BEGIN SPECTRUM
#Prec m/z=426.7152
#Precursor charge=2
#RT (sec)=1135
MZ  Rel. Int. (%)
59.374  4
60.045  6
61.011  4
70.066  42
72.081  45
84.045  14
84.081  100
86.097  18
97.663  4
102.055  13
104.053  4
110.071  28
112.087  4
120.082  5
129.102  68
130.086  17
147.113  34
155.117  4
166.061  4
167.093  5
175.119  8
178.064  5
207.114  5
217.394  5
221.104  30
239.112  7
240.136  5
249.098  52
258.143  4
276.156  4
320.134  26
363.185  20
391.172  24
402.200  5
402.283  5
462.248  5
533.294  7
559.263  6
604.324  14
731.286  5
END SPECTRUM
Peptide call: [Gln->pyro-Glu]-QHAAVSEK (99%)
Molecular formula: C36H57N11O13
Calculated monoisotopic mass: 851.4137 Da
Precursor mass error: +2.5 ppm
Cleavages seen: 6 of 7
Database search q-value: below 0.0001
Source protein: Sister chromatid cohesion protein PDS5 homolog B (PDS5B, Q9NTI5)
Protein positions: 975-982
Species: Homo sapiens
Observed mass: 851.416 Da
Peaks accounted for:
147.113  y1
276.156  y2
363.185  y3
462.248  y4
533.294  y5
604.324  y6
249.098  b2
320.134  b3
391.172  b4
129.102  y1-H2O
130.086  y1-NH3
258.143  y2-H2O
559.263  b6-H2O
84.045  a1
221.104  a2
60.045  immonium S
72.081  immonium V
84.081  immonium K-NH3
102.055  immonium E
110.071  immonium H

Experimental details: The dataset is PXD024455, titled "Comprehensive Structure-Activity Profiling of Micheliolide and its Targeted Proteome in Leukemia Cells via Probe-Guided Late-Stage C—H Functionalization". Sample source (organism): Homo sapiens. Sample conditions: strain: M9-ENL1; material: cell lysate; extract: neutravidin pull-down with biotinylated micheliolide probe. Digestion enzyme: trypsin. The mass spectrometer used was Q Exactive Plus, with HCD as the fragmentation method.